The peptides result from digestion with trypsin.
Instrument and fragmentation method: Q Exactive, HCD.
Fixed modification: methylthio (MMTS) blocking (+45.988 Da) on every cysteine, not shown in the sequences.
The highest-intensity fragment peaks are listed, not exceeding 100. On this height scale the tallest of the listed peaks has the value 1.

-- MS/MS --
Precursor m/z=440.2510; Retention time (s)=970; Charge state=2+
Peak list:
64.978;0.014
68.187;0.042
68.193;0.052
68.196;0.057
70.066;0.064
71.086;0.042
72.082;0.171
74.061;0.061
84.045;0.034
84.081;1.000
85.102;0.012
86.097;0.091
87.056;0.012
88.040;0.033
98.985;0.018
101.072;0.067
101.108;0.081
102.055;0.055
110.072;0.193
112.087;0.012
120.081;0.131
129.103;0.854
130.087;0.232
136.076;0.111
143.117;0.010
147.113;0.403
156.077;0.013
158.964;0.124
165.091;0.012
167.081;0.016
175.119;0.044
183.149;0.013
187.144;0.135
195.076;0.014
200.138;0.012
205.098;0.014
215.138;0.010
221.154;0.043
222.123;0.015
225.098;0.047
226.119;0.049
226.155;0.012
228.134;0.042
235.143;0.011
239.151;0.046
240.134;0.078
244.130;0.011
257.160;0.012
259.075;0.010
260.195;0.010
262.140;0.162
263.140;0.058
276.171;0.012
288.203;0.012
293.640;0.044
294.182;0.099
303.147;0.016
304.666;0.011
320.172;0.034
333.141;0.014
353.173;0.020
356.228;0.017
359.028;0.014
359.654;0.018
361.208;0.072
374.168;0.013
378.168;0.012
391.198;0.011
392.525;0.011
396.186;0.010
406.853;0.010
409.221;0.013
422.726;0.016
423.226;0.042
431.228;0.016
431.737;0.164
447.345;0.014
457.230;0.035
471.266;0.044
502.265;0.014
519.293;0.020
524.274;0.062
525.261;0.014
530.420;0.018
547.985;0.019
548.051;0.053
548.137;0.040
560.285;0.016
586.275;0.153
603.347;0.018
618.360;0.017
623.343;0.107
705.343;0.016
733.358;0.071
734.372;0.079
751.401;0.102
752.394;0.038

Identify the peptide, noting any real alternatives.
KQVYVDK
Confidence in the match: 99%

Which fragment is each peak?
immonium V	72.082
immonium Q-NH3	84.045
immonium K-NH3	84.081
immonium D	88.040
immonium Q	101.072
a1	101.108
y1-H2O	129.103
y1-NH3	130.087
immonium Y	136.076
y1	147.113
b2-H2O	239.151
b2-NH3	240.134
y2-H2O	244.130
b2	257.160
y2	262.140
b3	356.228
y3	361.208
int YVD	378.168
int QVY	391.198
parent-NH3^2+	431.737
b4-NH3	502.265
b4	519.293
y4	524.274
b5	618.360
y5	623.343
y6-NH3	734.372
y6	751.401

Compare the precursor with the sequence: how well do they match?
Calculated m/z: 440.2504; error: +1.5 ppm.

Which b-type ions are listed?
b2, b3, b4 and b5.